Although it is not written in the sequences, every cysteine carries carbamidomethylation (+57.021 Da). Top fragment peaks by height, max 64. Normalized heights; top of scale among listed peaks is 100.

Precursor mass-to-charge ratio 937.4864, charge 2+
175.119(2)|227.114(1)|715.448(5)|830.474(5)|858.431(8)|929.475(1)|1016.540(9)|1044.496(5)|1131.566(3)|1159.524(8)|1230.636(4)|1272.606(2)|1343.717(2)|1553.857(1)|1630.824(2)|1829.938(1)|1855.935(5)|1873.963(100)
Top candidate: SREGTIVDADDLINSLR (very high)
Modified residues: none
Elemental formula: C77H132N24O30
Monoisotopic mass: 1872.9541 Da
Observed mass: 1872.958 Da
Residues whose order the peaks leave open: S1-R2, E3-T5, I13-L16
Peaks accounted for: 1873.963 = precursor+; 1016.540 = y9+; 1159.524 = b11+; 858.431 = b8+; 715.448 = y6+; 830.474 = y7+; 1044.496 = b10+; 1230.636 = y11+; 1131.566 = y10+; 175.119 = y1+; 1343.717 = y12+; 1630.824 = y15+; 1272.606 = b12+; 929.475 = b9+; 227.114 = b2-NH3+

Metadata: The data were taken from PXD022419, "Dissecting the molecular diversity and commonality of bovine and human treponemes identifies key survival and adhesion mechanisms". Sample conditions: organism: Treponema phagedenis; material: cell pellet. Protein cleavage by trypsin. The measurements were made on Q Exactive.